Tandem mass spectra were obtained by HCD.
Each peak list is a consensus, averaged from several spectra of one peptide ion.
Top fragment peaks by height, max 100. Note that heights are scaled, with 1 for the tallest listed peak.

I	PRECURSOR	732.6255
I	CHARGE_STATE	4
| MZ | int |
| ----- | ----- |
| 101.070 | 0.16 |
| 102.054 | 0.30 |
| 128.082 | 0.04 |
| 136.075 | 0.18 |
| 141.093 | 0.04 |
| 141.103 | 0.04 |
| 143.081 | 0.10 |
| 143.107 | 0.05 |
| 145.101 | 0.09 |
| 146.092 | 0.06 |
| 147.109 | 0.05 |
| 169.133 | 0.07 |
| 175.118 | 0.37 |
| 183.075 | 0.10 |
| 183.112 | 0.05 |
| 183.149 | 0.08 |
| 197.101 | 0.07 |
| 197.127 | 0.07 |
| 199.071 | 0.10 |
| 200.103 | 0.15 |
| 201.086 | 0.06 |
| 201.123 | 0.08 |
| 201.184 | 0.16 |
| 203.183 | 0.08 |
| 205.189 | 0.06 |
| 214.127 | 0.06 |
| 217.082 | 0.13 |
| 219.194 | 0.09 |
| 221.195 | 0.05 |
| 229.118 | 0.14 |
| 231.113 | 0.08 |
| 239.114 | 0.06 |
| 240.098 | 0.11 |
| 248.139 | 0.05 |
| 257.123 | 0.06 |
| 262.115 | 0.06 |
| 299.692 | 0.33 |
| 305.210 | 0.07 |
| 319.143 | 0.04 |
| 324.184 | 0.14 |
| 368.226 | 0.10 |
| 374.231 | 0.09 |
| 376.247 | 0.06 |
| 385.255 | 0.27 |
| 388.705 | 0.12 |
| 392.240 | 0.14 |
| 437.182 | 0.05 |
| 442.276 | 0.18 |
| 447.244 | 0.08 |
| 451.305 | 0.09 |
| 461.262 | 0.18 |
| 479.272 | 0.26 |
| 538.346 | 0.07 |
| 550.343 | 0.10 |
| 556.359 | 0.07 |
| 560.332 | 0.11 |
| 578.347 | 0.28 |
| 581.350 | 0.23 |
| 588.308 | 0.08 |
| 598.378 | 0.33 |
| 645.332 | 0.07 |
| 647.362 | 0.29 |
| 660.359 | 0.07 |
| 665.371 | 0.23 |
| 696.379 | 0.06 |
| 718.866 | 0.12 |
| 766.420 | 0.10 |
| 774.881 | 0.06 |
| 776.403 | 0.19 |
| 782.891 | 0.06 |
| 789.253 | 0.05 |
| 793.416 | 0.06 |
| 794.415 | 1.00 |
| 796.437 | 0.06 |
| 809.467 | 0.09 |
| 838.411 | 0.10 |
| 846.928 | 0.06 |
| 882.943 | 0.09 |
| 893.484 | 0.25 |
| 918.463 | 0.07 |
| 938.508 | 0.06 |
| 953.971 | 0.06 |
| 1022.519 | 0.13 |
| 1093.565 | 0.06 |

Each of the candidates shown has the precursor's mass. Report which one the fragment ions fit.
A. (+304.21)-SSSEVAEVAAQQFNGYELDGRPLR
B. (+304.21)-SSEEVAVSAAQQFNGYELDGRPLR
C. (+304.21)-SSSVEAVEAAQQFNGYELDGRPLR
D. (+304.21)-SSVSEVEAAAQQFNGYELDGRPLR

D: (+304.21)-SSVSEVEAAAQQFNGYELDGRPLR.

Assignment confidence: 0.99
Fragment annotation:
- 794.415: b5
- 175.118: y1
- 598.378: y5
- 299.692: y5²⁺
- 102.054: immonium E
- 647.362: b4-H2O
- 578.347: b3
- 385.255: y3
- 479.272: b2
- 893.484: b6
- 665.371: b4
- 581.350: y5-NH3
- 776.403: b5-H2O
- 461.262: b2-H2O
- 136.075: immonium Y
- 101.070: immonium Q
- 200.103: int. AQ
- 392.240: b1
- 229.118: int. EV
- 217.082: int. SE
- 1022.519: b7
- 718.866: y12²⁺
- 560.332: b3-H2O
- 143.081: int. AA
- 838.411: y14-NH3²⁺
- 766.420: a5
- 199.071: int. SE-H2O
- 368.226: y3-NH3
- 550.343: a3
- 183.075: int. EA-H2O
- 809.467: y7-NH3
- 201.123: int. EV-CO
- 588.308: y10²⁺
- 305.210: tag ion
- 645.332: y11²⁺
- 201.086: int. EA
- 938.508: y8-NH3
- 696.379: y6-NH3
- 1093.565: b8
- 257.123: int. QQ
- 846.928: y14²⁺
- 262.115: int. FN
- 214.127: int. GR
- 782.891: y13²⁺
- 319.143: int. FNG